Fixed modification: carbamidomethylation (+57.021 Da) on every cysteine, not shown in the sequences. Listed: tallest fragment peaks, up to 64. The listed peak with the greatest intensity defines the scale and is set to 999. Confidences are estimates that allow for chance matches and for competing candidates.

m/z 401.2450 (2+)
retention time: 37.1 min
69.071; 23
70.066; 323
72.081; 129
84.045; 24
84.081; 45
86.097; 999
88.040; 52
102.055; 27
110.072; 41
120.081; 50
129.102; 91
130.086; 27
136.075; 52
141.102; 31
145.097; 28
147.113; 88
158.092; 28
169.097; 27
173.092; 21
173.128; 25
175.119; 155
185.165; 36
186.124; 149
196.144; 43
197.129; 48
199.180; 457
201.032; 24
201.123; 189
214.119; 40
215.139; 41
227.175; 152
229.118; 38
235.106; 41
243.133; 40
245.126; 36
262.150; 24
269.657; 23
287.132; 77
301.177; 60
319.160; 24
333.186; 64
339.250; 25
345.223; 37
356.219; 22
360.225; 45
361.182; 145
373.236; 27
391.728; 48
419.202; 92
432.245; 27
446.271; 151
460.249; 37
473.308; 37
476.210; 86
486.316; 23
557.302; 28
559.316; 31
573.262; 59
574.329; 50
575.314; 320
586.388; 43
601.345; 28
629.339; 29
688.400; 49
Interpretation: ILEIASR
Confidence: 0.99
Monoisotopic mass: 800.4756 Da | Bonds covered: 6 of 6 | Measured neutral mass: 800.475 Da | Order not fixed by the main ion series: none
Marked peaks:
69.071; 23 (?)
70.066; 323 (?)
72.081; 129 (?)
84.045; 24 (E-H2O immonium)
84.081; 45 (?)
86.097; 999 (L/I immonium)
88.040; 52 (?)
102.055; 27 (E immonium)
110.072; 41 (?)
120.081; 50 (?)
129.102; 91 (?)
130.086; 27 (?)
136.075; 52 (?)
141.102; 31 (?)
145.097; 28 (?)
147.113; 88 (?)
158.092; 28 (y1-NH3)
169.097; 27 (?)
173.092; 21 (?)
173.128; 25 (?)
175.119; 155 (y1)
185.165; 36 (?)
186.124; 149 (?)
196.144; 43 (?)
197.129; 48 (?)
199.180; 457 (a2)
201.032; 24 (?)
201.123; 189 (?)
214.119; 40 (?)
215.139; 41 (internal LE-CO)
227.175; 152 (b2)
229.118; 38 (?)
235.106; 41 (?)
243.133; 40 (internal LE)
245.126; 36 (y2-NH3)
262.150; 24 (y2)
269.657; 23 (?)
287.132; 77 (?)
301.177; 60 (?)
319.160; 24 (?)
333.186; 64 (y3)
339.250; 25 (?)
345.223; 37 (?)
356.219; 22 (b3)
360.225; 45 (?)
361.182; 145 (?)
373.236; 27 (?)
391.728; 48 (?)
419.202; 92 (?)
432.245; 27 (?)
446.271; 151 (y4)
460.249; 37 (?)
473.308; 37 (?)
476.210; 86 (?)
486.316; 23 (?)
557.302; 28 (y5-H2O)
559.316; 31 (?)
573.262; 59 (?)
574.329; 50 (?)
575.314; 320 (y5)
586.388; 43 (?)
601.345; 28 (?)
629.339; 29 (?)
688.400; 49 (y6)

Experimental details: Sample: Nasonia vitripennis. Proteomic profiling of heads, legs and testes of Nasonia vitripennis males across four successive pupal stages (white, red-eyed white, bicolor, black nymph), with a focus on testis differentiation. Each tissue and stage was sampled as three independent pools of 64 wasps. Proteolytic enzyme: trypsin. The instrument used was Q Exactive HF.